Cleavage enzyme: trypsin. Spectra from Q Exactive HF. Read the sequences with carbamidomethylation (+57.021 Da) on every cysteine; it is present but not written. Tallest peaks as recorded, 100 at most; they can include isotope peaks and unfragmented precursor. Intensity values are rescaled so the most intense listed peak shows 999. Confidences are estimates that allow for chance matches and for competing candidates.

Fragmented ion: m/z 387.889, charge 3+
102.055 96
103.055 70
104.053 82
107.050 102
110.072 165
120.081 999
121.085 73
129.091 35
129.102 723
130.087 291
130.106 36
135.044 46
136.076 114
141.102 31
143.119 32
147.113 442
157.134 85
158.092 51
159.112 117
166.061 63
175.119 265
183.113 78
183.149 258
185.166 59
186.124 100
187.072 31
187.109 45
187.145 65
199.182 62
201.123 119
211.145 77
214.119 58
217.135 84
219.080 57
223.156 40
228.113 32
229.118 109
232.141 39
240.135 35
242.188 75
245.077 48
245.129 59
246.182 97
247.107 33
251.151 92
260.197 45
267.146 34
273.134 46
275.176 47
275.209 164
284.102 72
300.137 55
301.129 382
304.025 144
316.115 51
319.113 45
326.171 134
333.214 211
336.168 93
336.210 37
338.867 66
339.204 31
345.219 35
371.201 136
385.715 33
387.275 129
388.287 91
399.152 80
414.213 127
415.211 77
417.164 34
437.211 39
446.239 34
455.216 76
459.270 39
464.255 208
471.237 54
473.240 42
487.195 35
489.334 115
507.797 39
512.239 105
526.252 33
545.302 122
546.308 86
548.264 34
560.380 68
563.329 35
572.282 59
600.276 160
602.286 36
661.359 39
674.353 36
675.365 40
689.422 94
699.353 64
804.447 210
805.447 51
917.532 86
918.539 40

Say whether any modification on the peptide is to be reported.
No, none to report.

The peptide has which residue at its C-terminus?
Lysine (K)

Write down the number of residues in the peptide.
Length: 10 residues.

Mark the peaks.
147.113 -> y1 +K | 275.209 -> y2 +K | 560.380 -> y5 +ATI | 689.422 -> y6 +E | 804.447 -> y7 +D | 917.532 -> y8 +L | 459.270 -> y8²⁺ | 507.797 -> y9²⁺ +P | 338.867 -> y9³⁺ | 245.129 -> b2 +FP | 473.240 -> b4 +LD | 602.286 -> b5 +E | 129.102 -> y1-H2O | 130.087 -> y1-NH3 | 336.210 -> y6-H2O²⁺ | 217.135 -> a2 | 316.115 -> int DEA | 326.171 -> int PLD | 417.164 -> int DEAT | 455.216 -> int PLDE | 526.252 -> int PLDEA | 102.055 -> immonium E | 120.081 -> immonium F | 121.085 -> immonium F iso1 | 130.106 -> y1-H2O iso1 | 339.204 -> y9³⁺ iso1 | 805.447 -> y7 iso1 | 918.539 -> y8 iso1

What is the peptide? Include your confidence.
FPLDEATIKK 99%